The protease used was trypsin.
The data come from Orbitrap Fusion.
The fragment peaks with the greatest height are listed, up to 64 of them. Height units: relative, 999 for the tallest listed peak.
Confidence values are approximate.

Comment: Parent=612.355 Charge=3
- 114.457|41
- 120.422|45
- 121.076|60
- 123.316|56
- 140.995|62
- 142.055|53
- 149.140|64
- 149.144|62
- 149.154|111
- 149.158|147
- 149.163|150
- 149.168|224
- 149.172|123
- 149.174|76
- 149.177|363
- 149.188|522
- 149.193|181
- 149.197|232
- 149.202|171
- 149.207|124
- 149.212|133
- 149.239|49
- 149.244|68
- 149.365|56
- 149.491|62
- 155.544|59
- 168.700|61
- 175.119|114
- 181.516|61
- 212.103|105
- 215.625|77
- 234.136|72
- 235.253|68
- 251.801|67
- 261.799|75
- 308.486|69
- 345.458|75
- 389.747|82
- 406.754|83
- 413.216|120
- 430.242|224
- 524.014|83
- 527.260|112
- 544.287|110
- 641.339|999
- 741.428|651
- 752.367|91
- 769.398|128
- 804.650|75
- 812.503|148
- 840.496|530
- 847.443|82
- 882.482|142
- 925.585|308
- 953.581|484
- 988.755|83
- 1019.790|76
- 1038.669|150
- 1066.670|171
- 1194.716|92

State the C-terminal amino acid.
Arginine, symbol R.

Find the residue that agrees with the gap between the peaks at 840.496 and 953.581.
Gap of 113.085 observed, consistent with residue mass 113.084 for leucine or isoleucine (L/I).

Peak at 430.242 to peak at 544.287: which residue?
Subtraction gives 114.045, which matches the residue mass of asparagine (N) (114.043).

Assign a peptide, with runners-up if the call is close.
ILRQTEVLLQPNPSAR
Est. probability: 0.99
Competing matches: none

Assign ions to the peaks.
175.119: y1, 212.103: internal PN, 215.625: y4 2+, 413.216: y4-NH3, 430.242: y4, 527.260: y5-NH3, 544.287: y5, 641.339: y6, 741.428: b6, 752.367: y7-NH3, 769.398: y7, 812.503: a7, 840.496: b7, 882.482: y8, 925.585: a8, 953.581: b8, 1038.669: a9, 1066.670: b9, 1194.716: b10